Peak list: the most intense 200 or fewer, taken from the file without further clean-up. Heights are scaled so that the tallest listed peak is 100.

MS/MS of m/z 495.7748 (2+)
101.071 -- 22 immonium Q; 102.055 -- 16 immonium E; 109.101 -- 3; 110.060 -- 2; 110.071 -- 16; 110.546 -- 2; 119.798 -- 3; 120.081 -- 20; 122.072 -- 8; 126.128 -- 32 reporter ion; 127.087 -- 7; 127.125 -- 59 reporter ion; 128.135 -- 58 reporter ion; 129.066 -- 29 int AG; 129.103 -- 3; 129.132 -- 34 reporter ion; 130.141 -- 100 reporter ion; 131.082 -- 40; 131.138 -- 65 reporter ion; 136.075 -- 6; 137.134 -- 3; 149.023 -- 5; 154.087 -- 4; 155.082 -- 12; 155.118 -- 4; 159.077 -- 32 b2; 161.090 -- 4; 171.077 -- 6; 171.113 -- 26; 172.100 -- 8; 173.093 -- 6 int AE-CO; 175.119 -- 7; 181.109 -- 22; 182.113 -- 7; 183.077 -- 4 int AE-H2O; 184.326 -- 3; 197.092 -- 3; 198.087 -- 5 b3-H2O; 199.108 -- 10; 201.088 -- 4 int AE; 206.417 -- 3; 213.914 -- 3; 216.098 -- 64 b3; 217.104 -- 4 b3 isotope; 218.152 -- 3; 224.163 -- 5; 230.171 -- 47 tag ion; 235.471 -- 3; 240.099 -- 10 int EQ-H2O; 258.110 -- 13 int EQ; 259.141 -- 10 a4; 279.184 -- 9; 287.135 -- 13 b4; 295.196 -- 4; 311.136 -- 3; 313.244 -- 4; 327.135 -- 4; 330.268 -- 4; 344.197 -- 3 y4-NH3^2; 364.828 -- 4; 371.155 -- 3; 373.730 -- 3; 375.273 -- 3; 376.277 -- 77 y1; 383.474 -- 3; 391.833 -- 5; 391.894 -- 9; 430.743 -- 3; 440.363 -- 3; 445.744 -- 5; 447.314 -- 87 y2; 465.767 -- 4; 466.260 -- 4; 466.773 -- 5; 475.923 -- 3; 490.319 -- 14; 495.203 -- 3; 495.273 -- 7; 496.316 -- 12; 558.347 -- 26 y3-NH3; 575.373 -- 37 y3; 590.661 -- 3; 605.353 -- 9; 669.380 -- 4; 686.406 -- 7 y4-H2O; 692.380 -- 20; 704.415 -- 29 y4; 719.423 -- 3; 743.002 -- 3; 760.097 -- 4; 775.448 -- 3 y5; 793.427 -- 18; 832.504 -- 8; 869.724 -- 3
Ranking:
1. SAGAEQAK[TMT6plex]	0.99
Formula: C38[13C]4H72N11[15N]O15
Theoretical neutral mass: 989.5345 Da
Mass error: +0.6 ppm
Matched intensity: 67%
Cleavages seen: 6 of 7
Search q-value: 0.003
Source protein: Periaxin (Prx, O55103)
Residues: 738-745
Neutral mass: 989.535 Da

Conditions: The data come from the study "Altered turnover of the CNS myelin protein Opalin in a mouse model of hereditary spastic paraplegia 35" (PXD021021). Biological source: Mus musculus. Myelin purified from brain by sucrose gradient; acetone precipitation, DTT reduction, acrylamide alkylation, trypsin digestion, TMTsixplex labelling, OFFGEL fractionation (12 fractions), StageTip desalting; Easy-nLC C18 60 min gradient, Orbitrap Velos HCD top10. Experimental condition: material: brain myelin; mixed conditions: wild type and FA2H knockout at 6, 13 and 17 months. Proteins were cut into peptides with trypsin. Note that the instrument was LTQ Orbitrap Velos. Charge deconvolution was applied to those fragments whose charge was readable.